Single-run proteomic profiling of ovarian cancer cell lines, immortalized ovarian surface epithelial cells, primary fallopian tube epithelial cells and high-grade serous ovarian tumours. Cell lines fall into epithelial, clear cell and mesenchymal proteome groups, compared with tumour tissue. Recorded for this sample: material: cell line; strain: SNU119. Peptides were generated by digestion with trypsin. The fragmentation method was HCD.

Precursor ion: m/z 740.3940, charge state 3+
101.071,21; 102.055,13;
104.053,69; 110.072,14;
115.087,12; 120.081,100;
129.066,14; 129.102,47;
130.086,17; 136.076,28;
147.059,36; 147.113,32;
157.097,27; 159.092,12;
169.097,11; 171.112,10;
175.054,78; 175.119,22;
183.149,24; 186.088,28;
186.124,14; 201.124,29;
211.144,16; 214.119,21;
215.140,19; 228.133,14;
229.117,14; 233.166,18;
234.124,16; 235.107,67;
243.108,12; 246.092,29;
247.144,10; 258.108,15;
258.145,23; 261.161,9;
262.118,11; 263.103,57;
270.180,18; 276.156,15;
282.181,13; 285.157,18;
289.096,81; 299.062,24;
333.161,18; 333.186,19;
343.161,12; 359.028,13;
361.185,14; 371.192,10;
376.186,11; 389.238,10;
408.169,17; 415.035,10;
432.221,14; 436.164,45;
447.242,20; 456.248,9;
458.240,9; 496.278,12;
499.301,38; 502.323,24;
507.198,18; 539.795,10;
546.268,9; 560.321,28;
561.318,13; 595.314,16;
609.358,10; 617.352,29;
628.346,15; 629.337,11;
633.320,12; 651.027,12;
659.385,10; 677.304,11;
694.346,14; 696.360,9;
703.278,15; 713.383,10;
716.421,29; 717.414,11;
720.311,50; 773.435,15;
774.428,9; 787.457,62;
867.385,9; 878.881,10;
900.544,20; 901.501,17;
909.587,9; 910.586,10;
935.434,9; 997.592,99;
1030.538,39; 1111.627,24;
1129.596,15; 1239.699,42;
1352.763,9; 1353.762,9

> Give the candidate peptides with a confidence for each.
[+43.0058]-MNFANVFIGANPLAVDLLEK
Assignment confidence: 99%

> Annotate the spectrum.
101.071: int. GA-CO, 102.055: Imm-E, 104.053: Imm-M, 120.081: Imm-F, 129.066: int. GA, 129.102: y1-H2O, 130.086: y1-NH3, 147.059: a1, 147.113: y1, 171.112: int. IG, 175.054: b1, 183.149: int. PL-CO, 186.088: int. AN, 186.124: int. NV-CO, 201.124: int. DL-CO, 211.144: int. PL, 214.119: int. NV, 229.117: int. DL, 233.166: int. FI-CO, 234.124: int. NF-CO, 243.108: int. GAN, 247.144: int. VF, 258.145: y2-H2O, 261.161: int. FI, 262.118: int. NF, 276.156: y2, 282.181: int. PLA, 285.157: int. ANV, 289.096: b2, 361.185: int. NVF, 389.238: y3, 408.169: a3, 432.221: int. FANV, 436.164: b3, 496.278: int. PLAVD, 499.301: y9 2+, 502.323: y4, 507.198: b4, 609.358: int. PLAVDL, 617.352: y5, 703.278: b6-NH3, 716.421: y6, 720.311: b6, 787.457: y7, 867.385: b7, 900.544: y8, 997.592: y9, 1111.627: y10, 1239.699: y12, 1352.763: y13, 1353.762: y13 iso1

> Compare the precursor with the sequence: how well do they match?
The error is +6.5 ppm, given a calculated m/z of 740.3892.

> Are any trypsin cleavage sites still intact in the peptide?
It has none.

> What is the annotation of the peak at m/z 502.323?
The identity of the m/z 502.323 peak is y4: the last 4 residues (LLEK), charge 1+.